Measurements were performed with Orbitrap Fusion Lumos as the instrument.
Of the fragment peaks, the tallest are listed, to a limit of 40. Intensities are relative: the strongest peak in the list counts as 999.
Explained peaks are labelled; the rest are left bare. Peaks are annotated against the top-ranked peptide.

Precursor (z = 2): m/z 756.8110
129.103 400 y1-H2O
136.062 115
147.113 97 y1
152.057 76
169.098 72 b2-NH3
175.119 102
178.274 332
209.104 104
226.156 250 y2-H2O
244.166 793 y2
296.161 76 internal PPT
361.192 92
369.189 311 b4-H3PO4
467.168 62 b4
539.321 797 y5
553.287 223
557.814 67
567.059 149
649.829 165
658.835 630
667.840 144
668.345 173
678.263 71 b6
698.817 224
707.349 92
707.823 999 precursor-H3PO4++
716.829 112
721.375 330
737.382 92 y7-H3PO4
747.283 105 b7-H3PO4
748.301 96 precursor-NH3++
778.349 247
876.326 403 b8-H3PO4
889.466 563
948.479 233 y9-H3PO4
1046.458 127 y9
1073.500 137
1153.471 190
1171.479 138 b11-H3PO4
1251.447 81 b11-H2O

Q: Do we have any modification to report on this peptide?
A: The answer is yes: phosphorylation on S4 and phosphorylation on S7.

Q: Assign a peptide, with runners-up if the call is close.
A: KGNS(+79.97)PNS(+79.97)EPPTPK
Posterior probability: 0.99

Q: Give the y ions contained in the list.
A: y1, y2, y5 and y9.

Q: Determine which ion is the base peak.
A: m/z 707.823 is assigned as precursor-H3PO4++, that is, the whole peptide after loss of phosphoric acid.

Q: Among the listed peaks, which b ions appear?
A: b4 and b6.

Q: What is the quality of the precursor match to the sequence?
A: The calculated value is m/z 756.8102, and the resulting error is +1.1 ppm.